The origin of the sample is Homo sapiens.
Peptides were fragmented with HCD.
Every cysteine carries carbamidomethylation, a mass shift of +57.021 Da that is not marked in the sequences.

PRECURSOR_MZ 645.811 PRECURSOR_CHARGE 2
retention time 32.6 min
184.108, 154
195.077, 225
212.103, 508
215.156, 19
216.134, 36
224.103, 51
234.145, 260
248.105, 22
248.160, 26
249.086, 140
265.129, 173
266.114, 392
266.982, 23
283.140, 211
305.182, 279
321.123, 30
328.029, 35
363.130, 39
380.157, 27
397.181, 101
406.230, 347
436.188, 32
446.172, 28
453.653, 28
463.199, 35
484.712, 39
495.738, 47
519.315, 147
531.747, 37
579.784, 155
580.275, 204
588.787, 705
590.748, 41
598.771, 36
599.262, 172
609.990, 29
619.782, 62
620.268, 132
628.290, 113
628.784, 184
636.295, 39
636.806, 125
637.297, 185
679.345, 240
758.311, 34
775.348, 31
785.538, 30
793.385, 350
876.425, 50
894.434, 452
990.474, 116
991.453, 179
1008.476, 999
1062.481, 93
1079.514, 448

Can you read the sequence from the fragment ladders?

The precursor ion at m/z 645.811 carries charge 2+, so its neutral mass is 1289.607 Da.

y ions in order from the C-terminus, measured from water plus a proton (19.018):
y2 234.145: +215.127 = perhaps K + S (order unknown)
y3 305.182: +71.037 = A
y4 406.230: +101.048 = T
y5 519.315: +113.085 = L/I
y6 679.345: +160.030 = C(+57.02)
y7 793.385: +114.040 = N
y8 894.434: +101.049 = T
y9 1008.476: +114.042 = N
y10 1079.514: +71.038 = A
The last y ion falls 211.10 short of MH+, which corresponds to perhaps N + P (order unknown)

From the N-terminus, the b series, with one proton (1.007) as its origin:
b2 212.103: +211.096 = perhaps N + P (order unknown)
b3 283.140: +71.037 = A
b4 397.181: +114.041 = N

Result: (211.096 Da)ANTNCLTA(215.127 Da), incomplete where a mass is shown. Mass does not tell L from I, so L stands for either.

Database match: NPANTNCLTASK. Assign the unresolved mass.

The gap of 211.096 is NP, calculated 211.096.
The gap of 215.127 is SK, calculated 215.127.
Calculated mass 1289.603 Da; observed 1289.607 Da.

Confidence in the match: very strong, 99%
Fragment ions: 184.108 = a2 | 195.077 = b2-NH3 | 212.103 = b2 | 216.134 = y2-H2O | 234.145 = y2 | 265.129 = b3-H2O | 266.114 = b3-NH3 | 283.140 = b3 | 305.182 = y3 | 380.157 = b4-NH3 | 397.181 = b4 | 406.230 = y4 | 495.738 = y9-H2O²⁺ | 519.315 = y5 | 531.747 = y10-NH3²⁺ | 579.784 = y11-H2O²⁺ | 580.275 = y11-NH3²⁺ | 588.787 = y11²⁺ | 636.806 = p-H2O²⁺ | 637.297 = p-NH3²⁺ | 679.345 = y6 | 793.385 = y7 | 876.425 = y8-H2O | 894.434 = y8 | 990.474 = y9-H2O | 991.453 = y9-NH3 | 1008.476 = y9 | 1062.481 = y10-NH3 | 1079.514 = y10